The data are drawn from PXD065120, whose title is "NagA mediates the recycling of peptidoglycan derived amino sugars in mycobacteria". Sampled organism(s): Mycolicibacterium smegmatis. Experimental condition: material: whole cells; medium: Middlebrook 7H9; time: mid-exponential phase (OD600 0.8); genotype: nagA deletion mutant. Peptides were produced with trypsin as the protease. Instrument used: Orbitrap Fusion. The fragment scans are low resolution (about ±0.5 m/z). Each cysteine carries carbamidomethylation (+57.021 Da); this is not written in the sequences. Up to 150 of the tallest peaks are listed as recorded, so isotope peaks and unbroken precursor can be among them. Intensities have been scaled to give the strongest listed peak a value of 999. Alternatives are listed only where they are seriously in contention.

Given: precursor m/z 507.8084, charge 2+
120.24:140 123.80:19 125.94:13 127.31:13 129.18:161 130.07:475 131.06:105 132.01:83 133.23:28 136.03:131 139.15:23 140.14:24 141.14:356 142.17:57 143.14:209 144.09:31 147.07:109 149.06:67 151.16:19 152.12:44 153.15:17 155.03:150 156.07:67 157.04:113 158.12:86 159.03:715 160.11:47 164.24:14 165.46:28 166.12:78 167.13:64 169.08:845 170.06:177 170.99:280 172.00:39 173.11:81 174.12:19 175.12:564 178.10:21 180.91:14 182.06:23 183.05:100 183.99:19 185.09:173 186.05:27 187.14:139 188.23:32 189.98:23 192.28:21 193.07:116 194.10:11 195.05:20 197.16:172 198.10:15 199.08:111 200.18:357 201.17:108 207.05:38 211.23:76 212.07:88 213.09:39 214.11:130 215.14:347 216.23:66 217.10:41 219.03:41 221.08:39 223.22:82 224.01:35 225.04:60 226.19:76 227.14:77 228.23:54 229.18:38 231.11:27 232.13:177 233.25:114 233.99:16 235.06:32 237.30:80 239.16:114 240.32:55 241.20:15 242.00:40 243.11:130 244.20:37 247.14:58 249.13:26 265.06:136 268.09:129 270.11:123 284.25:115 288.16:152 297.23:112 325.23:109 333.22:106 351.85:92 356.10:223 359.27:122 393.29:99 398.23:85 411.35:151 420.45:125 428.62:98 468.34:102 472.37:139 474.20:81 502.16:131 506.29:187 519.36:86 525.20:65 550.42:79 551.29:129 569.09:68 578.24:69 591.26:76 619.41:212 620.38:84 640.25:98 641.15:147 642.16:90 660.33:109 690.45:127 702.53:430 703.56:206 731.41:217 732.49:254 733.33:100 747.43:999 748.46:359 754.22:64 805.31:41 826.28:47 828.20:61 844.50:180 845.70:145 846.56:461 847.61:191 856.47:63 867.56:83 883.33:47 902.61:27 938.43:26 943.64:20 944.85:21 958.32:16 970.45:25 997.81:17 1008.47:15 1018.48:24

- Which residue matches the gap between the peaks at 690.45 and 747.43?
  That is a gap of 56.98, so it matches glycine (G) (residue mass 57.02).

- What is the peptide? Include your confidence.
  APVGALLAFR
Conf.: almost certain

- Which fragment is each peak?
  747.43: y(7); 169.08: b(2); 175.12: y(1); 846.56: y(8); 748.46: y(7) M+1; 141.14: a(2); 619.41: y(5); 847.61: y(8) M+1; 472.37: y(9)^2; 268.09: b(3); 690.45: y(6); 297.23: a(4); 325.23: b(4); 393.29: y(3); 620.38: y(5) M+1; 943.64: y(9)

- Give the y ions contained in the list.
  y1, y3, y5, y6, y7, y8 and y9.